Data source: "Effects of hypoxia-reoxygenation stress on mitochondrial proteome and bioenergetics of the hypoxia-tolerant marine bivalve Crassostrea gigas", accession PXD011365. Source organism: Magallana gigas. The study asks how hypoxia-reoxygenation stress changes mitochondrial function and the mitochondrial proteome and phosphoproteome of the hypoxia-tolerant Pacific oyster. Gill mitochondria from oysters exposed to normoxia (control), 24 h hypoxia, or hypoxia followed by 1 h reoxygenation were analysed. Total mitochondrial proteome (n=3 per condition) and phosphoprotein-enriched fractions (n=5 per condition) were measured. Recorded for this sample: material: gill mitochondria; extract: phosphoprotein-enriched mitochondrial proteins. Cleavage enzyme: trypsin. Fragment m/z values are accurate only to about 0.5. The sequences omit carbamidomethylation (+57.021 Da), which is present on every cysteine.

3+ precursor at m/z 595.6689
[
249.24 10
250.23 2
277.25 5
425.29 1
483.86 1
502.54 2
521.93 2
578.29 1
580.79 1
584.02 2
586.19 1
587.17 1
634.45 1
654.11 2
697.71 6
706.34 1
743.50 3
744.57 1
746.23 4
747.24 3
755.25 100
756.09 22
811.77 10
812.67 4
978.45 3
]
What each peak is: 755.25 = y_13(2+) | 811.77 = y_14(2+) | 277.25 = b_2 | 249.24 = a_2
Suggested sequence: YLDSNLLTLNQHLLK, probability 90%
Modified residues: none
Chemical formula: C81H133N21O24
Backbone bonds with an ion: 2 of 14
Precursor neutral mass: 1783.985 Da
Residues whose order the peaks leave open: D3-K15